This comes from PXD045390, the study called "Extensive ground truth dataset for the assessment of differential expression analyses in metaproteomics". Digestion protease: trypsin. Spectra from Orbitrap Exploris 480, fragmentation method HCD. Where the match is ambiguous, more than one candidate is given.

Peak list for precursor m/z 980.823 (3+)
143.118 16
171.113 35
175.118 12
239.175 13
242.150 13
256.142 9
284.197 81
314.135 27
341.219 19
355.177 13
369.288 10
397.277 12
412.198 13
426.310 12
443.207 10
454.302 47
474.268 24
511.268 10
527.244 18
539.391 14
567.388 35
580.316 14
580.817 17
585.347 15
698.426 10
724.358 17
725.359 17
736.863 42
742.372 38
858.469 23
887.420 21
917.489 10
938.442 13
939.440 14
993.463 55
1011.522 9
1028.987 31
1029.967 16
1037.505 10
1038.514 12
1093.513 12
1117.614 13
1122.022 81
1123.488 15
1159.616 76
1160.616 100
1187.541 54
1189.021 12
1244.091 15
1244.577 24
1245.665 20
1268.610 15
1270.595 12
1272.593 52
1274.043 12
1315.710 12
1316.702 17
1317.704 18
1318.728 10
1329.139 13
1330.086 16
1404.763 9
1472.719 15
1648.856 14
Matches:
- AVILGLMGEAPDSVDPDRMDGIVDAVER (confidence 0.99)
Calculated monoisotopic mass: 2939.4369 Da
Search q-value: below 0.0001
Precursor neutral mass: 2939.447 Da
Order taken from the database: A1-V2, P11-D12, S13-D15, P16-D20, G21-D24, A25-E27
Interpreted peaks:
1122.022: y21^2+
284.197: b3
993.463: y18^2+
1187.541: y22^2+
1272.593: y24^2+
454.302: b5
736.863: y13^2+
171.113: b2
567.388: b6
1028.987: y19^2+
474.268: y4
858.469: y8
887.420: y16^2+
143.118: a2
1244.091: y23^2+
1472.719: y13
539.391: a6
1329.139: y25^2+
397.277: b4
426.310: a5
175.118: y1
1093.513: y20^2+
369.288: a4
698.426: b7
Probably mixed in: IQGQESVPTAAADPWAGVPASVMQQIASK (3+), giving b2 242.150, b7 742.372, y11 1159.616, b13 1268.610, y13 1315.710